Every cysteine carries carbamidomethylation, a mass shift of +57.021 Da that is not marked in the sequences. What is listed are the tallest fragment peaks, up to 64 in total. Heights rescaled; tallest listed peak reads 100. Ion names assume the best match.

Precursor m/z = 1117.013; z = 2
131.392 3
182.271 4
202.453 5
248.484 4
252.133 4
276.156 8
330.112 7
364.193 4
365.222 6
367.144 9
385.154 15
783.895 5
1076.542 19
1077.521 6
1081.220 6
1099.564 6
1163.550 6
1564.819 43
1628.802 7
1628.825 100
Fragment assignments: [(252.133, "internal PPG"), (276.156, "y2"), (330.112, "b3"), (365.222, "internal PPGL"), (1076.542, "y9"), (1099.564, "y10-64"), (1564.819, "y15-64"), (1628.825, "y15")]
Putative IDs: {"[Gln->pyro-Glu]-QMSMGSPPGLTSPLNM[Oxidation]SIEEK": "90%"}
Formula: C93H153N23O34S3
Theoretical neutral mass: 2232.0112 Da
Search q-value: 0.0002
Precursor neutral mass: 2232.011 Da
Order taken from the database: Q1-S3, M4-S6, P7-S12, P13-E19, E20-K21

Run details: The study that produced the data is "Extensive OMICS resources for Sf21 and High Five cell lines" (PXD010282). Species listed for the study: Spodoptera frugiperda and Trichoplusia ni. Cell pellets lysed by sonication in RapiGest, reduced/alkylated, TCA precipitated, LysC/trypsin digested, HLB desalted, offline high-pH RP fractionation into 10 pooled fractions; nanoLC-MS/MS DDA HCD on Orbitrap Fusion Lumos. Experimental condition: strain: High Five; material: cells; extract: tryptic peptides, high pH reversed-phase prefractionated; method: MaxQuant Andromeda peak list, HCD FTMS. Proteolytic enzyme: trypsin. Fragments with a clear isotope pattern were recalculated as singly charged ions.